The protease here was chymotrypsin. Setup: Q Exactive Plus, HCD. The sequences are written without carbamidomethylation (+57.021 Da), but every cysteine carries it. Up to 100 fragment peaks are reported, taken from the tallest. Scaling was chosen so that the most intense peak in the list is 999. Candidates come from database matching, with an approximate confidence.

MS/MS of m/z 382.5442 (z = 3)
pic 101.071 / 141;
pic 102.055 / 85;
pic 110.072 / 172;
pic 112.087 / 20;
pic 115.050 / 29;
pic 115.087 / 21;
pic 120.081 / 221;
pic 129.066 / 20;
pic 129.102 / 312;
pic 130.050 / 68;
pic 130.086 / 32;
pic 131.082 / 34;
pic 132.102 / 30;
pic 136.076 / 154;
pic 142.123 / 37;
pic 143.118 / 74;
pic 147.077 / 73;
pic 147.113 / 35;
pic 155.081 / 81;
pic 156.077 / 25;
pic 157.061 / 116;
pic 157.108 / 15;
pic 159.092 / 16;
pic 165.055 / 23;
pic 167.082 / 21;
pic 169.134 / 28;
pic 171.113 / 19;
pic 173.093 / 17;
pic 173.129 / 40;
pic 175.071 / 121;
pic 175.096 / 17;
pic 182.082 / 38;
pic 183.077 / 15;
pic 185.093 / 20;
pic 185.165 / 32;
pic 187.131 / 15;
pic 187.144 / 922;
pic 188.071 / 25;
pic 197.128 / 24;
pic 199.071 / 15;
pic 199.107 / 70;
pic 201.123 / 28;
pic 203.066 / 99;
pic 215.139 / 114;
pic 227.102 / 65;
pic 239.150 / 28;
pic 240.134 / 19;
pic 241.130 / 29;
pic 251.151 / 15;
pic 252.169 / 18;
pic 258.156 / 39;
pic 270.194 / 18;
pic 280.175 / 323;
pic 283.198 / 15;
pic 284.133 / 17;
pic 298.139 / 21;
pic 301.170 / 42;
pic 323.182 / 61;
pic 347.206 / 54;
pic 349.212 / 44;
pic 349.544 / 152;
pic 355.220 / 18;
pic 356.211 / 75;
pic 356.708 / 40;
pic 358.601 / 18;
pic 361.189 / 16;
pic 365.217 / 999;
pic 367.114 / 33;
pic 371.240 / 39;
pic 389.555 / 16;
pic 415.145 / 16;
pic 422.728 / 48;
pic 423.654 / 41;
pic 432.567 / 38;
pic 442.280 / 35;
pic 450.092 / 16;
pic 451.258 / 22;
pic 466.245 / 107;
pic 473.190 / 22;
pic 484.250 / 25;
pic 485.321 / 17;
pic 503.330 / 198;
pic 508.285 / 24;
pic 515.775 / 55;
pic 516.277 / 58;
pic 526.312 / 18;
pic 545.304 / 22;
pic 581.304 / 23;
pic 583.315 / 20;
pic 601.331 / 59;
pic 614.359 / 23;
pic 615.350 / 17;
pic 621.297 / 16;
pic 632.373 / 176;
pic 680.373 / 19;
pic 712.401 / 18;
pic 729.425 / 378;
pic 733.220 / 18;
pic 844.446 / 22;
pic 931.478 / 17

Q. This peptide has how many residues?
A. Length: 10 residues.

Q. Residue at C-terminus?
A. Lysine, K.

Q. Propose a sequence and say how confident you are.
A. TLSDPETRVK
Confidence: 0.99

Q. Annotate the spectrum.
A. 147.113 -> y1, 503.330 -> y4, 252.169 -> y4++, 632.373 -> y5, 729.425 -> y6, 365.217 -> y6++, 844.446 -> y7, 422.728 -> y7++, 931.478 -> y8, 466.245 -> y8++, 215.139 -> b2, 129.102 -> y1-H2O, 130.086 -> y1-NH3, 485.321 -> y4-H2O, 614.359 -> y5-H2O, 615.350 -> y5-NH3, 712.401 -> y6-NH3, 356.211 -> y6-H2O++, 197.128 -> b2-H2O, 187.144 -> a2, 173.129 -> int(LS-CO), 175.071 -> int(SD-CO), 199.107 -> int(PE-CO), 201.123 -> int(LS), 203.066 -> int(SD), 227.102 -> int(PE), 258.156 -> int(TR), 484.250 -> int(PETR), 102.055 -> E immonium, 112.087 -> R-NH3 immonium